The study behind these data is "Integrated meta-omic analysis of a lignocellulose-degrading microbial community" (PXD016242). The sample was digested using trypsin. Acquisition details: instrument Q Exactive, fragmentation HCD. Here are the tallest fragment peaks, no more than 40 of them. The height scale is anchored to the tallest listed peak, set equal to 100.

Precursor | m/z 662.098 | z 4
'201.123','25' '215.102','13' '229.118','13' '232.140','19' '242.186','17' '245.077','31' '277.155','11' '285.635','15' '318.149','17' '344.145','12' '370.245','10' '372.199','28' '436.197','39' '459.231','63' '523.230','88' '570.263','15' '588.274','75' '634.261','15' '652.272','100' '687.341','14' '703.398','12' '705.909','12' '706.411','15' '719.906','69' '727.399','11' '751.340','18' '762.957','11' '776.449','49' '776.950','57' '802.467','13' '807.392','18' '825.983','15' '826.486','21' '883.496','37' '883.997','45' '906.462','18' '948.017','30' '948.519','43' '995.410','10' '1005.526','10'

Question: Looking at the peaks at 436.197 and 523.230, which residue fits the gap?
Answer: The separation is 87.033, consistent with serine (S) at residue mass 87.032.

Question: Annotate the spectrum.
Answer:
  232.14 y(2)
  436.20 y(4)
  523.23 y(5)
  652.27 y(6)
  751.34 y(7)
  995.41 y(9)
  242.19 b(2)
  370.25 b(3)
  727.40 b(6)
  719.91 b(12) 2+
  776.45 b(13) 2+
  825.98 b(14) 2+
  883.50 b(15) 2+
  948.02 b(16) 2+
  372.20 y(4)-CH4SO
  459.23 y(5)-CH4SO
  588.27 y(6)-CH4SO
  634.26 y(6)-H2O
  687.34 y(7)-CH4SO
  201.12 internal LD-CO
  215.10 internal VD
  229.12 internal LD
  245.08 internal DE
  277.16 internal IY
  344.15 internal VDE
  776.95 b(13) 2+ isotope
  826.49 b(14) 2+ isotope
  884.00 b(15) 2+ isotope
  948.52 b(16) 2+ isotope

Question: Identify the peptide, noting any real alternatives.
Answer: LKQELDKHGIYLIVDEVQ[Deamidated]SGM[Oxidation]GR
Estimated confidence: 99%
Other contenders: none

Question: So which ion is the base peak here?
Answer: m/z 652.272 corresponds to y(6), i.e. the last 6 residues (QSGMGR), charge 1+.

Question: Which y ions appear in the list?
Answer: y2, y4, y5, y6, y7 and y9.